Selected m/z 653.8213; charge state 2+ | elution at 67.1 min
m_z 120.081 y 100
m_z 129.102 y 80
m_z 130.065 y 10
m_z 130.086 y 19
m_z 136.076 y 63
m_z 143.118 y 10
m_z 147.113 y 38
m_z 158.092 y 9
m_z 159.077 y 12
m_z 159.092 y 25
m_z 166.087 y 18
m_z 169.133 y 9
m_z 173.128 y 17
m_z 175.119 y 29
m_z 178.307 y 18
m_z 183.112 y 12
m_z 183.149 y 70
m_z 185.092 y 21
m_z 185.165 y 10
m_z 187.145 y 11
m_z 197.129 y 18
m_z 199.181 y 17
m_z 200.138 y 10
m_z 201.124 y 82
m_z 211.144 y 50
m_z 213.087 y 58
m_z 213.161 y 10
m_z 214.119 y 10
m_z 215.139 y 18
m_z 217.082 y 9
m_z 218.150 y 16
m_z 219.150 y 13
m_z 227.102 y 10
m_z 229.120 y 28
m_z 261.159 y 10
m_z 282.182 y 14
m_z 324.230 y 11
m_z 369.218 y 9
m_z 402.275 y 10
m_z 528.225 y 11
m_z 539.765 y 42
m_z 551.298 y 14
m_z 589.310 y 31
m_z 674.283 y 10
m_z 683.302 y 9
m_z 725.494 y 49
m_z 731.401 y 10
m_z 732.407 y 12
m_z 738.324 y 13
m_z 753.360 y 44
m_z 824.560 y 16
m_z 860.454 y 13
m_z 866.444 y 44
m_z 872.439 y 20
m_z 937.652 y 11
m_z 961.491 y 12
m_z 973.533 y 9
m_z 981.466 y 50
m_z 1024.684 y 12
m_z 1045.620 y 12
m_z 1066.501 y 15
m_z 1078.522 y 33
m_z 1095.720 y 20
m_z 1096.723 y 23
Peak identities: 147.113 [y1 +K], 218.150 [y2 +A], 551.298 [y4 +WF], 753.360 [y6 +SD], 866.444 [y7 +I], 981.466 [y8 +D], 1078.522 [y9 +P], 539.765 [y9++], 229.120 [b2 +DL], 129.102 [y1-H2O], 130.086 [y1-NH3], 200.138 [y2-H2O], 738.324 [b7-H2O], 201.124 [a2], 120.081 [imm(F)], 159.092 [imm(W)]
Assignment: DLPDISDWFAK (secure, 99%)
Calculated monoisotopic mass: 1305.6241 Da
Bonds covered: 7 of 10
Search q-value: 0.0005
Measured neutral mass: 1305.628 Da

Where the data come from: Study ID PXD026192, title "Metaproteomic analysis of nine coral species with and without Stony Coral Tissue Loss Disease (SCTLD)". Sample conditions: organism: Pseudodiploria clivosa; material: coral nubbin (tissue with skeleton). The sample was digested using trypsin. Instrument: Orbitrap Fusion Lumos.